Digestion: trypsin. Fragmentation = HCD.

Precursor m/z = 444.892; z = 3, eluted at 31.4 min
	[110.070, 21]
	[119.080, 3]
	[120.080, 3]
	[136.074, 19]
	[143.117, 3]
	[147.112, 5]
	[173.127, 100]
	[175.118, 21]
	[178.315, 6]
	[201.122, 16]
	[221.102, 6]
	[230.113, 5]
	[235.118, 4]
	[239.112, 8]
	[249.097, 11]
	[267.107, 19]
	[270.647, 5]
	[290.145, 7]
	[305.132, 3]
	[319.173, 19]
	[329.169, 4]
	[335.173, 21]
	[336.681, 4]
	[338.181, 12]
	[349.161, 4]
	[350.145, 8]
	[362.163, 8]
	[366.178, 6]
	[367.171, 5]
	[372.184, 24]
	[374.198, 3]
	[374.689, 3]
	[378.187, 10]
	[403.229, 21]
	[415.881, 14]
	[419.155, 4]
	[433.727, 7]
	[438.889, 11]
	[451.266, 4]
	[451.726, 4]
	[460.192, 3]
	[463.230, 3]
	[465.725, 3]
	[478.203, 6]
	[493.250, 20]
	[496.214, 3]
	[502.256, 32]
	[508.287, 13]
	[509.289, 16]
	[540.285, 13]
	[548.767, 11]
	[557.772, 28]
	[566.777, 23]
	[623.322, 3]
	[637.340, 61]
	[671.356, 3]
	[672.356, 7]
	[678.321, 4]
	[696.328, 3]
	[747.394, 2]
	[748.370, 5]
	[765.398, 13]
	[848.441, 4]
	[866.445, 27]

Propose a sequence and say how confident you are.
SLEHTQPHLDR
Posterior probability: 0.99

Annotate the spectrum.
- 175.118: y1 +R
- 290.145: y2 +D
- 403.229: y3 +L
- 540.285: y4 +H
- 270.647: y4^2+
- 637.340: y5 +P
- 319.173: y5^2+
- 765.398: y6 +Q
- 866.445: y7 +T
- 433.727: y7^2+
- 502.256: y8^2+ +H
- 335.173: y8^3+
- 566.777: y9^2+ +E
- 378.187: y9^3+
- 623.322: y10^2+ +L
- 415.881: y10^3+
- 201.122: b2 +SL
- 696.328: b6
- 465.725: b8^2+ +PH
- 747.394: y6-H2O
- 748.370: y6-NH3
- 374.198: y6-H2O^2+
- 374.689: y6-NH3^2+
- 848.441: y7-H2O
- 493.250: y8-H2O^2+
- 557.772: y9-H2O^2+
- 678.321: b6-H2O
- 173.127: a2
- 438.889: prec-H2O^3+
- 221.102: int(HT-H2O)
- 230.113: int(TQ)
- 235.118: int(PH)
- 239.112: int(HT)
- 249.097: int(EH-H2O)
- 267.107: int(EH)
- 349.161: int(HTQ-H2O)
- 366.178: int(HLD)
- 367.171: int(HTQ)
- 463.230: int(PHLD)
- 496.214: int(EHTQ)
- 110.070: immonium H